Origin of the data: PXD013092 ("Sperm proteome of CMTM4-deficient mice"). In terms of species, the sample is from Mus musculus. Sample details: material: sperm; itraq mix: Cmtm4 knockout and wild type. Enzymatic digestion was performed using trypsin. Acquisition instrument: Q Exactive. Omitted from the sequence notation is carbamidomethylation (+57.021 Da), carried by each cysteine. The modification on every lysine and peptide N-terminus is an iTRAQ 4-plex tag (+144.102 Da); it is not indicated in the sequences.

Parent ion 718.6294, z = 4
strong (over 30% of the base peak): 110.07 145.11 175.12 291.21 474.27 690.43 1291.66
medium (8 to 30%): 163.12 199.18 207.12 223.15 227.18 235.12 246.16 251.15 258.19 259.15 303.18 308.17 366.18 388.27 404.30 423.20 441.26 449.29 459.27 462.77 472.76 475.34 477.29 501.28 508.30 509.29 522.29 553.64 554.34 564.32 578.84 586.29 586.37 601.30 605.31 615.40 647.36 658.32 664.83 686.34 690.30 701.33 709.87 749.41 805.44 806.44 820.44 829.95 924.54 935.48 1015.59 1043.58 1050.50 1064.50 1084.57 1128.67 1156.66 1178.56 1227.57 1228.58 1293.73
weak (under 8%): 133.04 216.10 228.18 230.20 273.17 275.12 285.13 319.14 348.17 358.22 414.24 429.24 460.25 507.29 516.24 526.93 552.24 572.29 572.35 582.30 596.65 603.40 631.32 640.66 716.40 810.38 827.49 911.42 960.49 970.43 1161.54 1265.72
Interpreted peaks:
291.21 y1
404.30 y2
475.34 y3
603.40 y4
690.43 y5
827.49 y6
924.54 y7
462.77 y7 2+
1084.57 y8
664.83 y10 2+
526.93 y12 3+
246.16 b1
472.76 b7 2+
1043.58 b8
522.29 b8 2+
1156.66 b9
578.84 b9 2+
1293.73 b10
647.36 b10 2+
829.95 b13 2+
553.64 b13 3+
596.65 b14 3+
586.37 y4-NH3
1015.59 a8
1128.67 a9
1265.72 a10
366.18 HLD internal
110.07 imm H
133.04 imm C(cam)
145.11 tag ion
Top candidate: TSNRPLMVIHHLDECPHSQALK
Probability: 0.99
Calculated monoisotopic mass: 2870.4887 Da
Precursor mass error: -0.1 ppm
Cleavages seen: 15 of 21
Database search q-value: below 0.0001
Protein match: Anterior gradient protein 2 homolog (Agr2, O88312)
Position in protein: 67-88
Species: Mus musculus